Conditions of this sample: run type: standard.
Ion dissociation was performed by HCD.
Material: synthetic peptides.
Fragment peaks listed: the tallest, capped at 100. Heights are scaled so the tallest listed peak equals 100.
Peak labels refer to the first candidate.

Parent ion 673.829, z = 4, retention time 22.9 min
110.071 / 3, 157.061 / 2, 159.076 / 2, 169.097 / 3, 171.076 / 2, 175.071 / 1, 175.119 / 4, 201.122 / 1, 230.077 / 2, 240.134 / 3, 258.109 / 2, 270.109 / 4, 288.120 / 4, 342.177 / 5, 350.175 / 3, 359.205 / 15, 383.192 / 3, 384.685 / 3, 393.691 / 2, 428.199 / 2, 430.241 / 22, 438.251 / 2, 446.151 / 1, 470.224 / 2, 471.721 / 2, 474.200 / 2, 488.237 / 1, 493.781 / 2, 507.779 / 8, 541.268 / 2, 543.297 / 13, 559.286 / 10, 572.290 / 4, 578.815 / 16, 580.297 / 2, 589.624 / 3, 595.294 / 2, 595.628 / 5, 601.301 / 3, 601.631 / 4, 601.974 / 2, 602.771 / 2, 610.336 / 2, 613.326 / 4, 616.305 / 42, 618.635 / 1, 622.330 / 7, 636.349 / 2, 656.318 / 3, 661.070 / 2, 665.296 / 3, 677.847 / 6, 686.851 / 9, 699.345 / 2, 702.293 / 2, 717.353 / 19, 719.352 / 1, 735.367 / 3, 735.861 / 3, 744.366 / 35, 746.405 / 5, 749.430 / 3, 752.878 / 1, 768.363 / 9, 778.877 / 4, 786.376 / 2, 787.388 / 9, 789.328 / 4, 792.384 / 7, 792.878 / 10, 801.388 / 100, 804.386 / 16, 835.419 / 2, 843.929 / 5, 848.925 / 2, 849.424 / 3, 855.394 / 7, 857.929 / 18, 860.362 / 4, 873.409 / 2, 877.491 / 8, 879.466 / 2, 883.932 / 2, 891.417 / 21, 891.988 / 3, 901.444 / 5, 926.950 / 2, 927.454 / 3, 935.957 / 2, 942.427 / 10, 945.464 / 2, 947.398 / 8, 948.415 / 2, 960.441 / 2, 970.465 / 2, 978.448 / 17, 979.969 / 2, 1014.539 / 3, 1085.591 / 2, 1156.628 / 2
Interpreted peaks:
110.071	immonium H
157.061	int SS-H2O
159.076	int AS
169.097	int AP
175.071	int SS
175.119	y1
201.122	int LS
230.077	int DN
258.109	int GEA
270.109	int ASE-H2O
288.120	int ASE
342.177	y3-NH3
350.175	y7-H2O++
359.205	y3
383.192	int PSPT
393.691	y8-H2O++
430.241	y4
438.251	b4
446.151	int SEDN
507.779	b9++
541.268	y5-H2O
543.297	b10++
559.286	y5
572.290	b16+++
578.815	b11++
601.301	b17+++
601.631	b17+++ M+1
613.326	b12-H2O++
616.305	y6
622.330	b12++
636.349	b6
677.847	b13-H2O++
686.851	b13++
699.345	y7-H2O
717.353	y7
735.367	b14-H2O++
735.861	b14-NH3++
744.366	b14++
749.430	b7
786.376	y8-H2O
792.384	b15-H2O++
792.878	b15-NH3++
801.388	b15++
804.386	y8
848.925	b16-H2O++
849.424	b16-NH3++
857.929	b16++
873.409	y9-H2O
877.491	b8
891.417	y9
901.444	b17++
935.957	b18-H2O++
960.441	y10-H2O
978.448	y10
979.969	b19-NH3++
1014.539	b9
1085.591	b10
1156.628	b11
Possible sequences:
1. RPPSPTLQHAASEDNLSSSTGEAPSR, probability 99%
Mods: none
Formula: C110H178N36O43
Monoisotopic mass: 2691.2848 Da
Explained intensity: 79%
Precursor neutral mass: 2691.287 Da
Order not shown by the fragments: R1-S4, P5-T6, P24-S25